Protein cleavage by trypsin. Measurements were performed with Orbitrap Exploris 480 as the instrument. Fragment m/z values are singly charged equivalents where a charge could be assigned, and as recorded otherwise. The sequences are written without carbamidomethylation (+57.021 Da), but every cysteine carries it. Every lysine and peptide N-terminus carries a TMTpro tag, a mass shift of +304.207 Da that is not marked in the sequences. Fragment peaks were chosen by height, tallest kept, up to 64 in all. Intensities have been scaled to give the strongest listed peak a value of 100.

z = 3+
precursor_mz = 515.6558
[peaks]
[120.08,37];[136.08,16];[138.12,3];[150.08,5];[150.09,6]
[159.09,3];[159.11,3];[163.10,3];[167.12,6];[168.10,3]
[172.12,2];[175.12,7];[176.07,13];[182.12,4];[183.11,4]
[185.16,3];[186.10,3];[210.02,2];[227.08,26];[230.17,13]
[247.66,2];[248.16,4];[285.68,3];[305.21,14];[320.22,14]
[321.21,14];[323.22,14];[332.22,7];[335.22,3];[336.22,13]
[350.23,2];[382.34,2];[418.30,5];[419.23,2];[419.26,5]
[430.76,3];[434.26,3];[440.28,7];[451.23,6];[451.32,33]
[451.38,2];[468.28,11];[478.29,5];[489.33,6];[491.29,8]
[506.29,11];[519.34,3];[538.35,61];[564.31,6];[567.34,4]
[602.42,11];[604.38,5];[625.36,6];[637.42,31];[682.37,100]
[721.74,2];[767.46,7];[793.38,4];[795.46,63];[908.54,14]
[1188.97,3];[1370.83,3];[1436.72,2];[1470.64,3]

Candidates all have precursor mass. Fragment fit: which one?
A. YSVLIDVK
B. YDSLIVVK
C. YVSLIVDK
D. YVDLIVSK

Answer: D (YVDLIVSK). Matched b and y ions by option: 3 for A, 2 for B, 4 for C and 8 for D.

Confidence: 0.99
What each peak is:
- immonium Y, 136.08
- cleaved tag, 305.21
- a1, 440.28
- y1, 451.32
- b1, 468.28
- y2, 538.35
- b2, 567.34
- y3, 637.42
- b3, 682.37
- a4, 767.46
- b4, 795.46
- b5, 908.54